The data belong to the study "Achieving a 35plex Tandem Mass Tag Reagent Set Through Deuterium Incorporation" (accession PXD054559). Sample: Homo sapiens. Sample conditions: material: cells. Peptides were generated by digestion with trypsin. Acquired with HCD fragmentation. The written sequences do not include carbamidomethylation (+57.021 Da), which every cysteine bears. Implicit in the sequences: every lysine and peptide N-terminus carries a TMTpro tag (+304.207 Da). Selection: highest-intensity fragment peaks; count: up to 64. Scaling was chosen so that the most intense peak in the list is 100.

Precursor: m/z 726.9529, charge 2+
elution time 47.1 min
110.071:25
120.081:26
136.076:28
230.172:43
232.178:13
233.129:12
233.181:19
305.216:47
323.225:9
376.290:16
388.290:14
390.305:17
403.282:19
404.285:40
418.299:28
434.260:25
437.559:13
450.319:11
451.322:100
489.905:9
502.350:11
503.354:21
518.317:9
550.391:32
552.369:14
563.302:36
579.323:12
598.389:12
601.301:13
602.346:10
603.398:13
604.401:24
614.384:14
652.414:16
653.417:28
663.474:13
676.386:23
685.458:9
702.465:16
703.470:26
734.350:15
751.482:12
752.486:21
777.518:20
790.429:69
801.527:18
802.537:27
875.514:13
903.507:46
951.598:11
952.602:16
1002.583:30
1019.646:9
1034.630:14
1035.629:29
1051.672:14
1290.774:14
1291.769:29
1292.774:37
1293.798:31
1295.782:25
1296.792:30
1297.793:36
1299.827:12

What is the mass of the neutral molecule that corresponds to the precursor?
1451.891 Da, where the mass equals 2 times (m/z − 1.00728).

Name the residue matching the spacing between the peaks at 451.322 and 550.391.
Gap: 99.069 | Match: valine (V) | Residue mass: 99.068

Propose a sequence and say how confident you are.
EELNIVK
Probability correct: 0.99

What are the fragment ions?
451.322 is y1+, 550.391 is y2+, 663.474 is y3+, 777.518 is y4+, 1019.646 is y6+, 434.260 is b1+, 563.302 is b2+, 676.386 is b3+, 790.429 is b4+, 903.507 is b5+, 1002.583 is b6+, 875.514 is a5+, 305.216 is whole tag

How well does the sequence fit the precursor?
Compared with the calculated m/z (726.9495), the error amounts to +4.7 ppm.

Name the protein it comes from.
Eukaryotic translation initiation factor 2D (EIF2D, P41214), residues 46 to 52.

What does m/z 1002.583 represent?
Peak at m/z 1002.583, assigned b6+: the first 6 residues (EELNIV), charge 1+.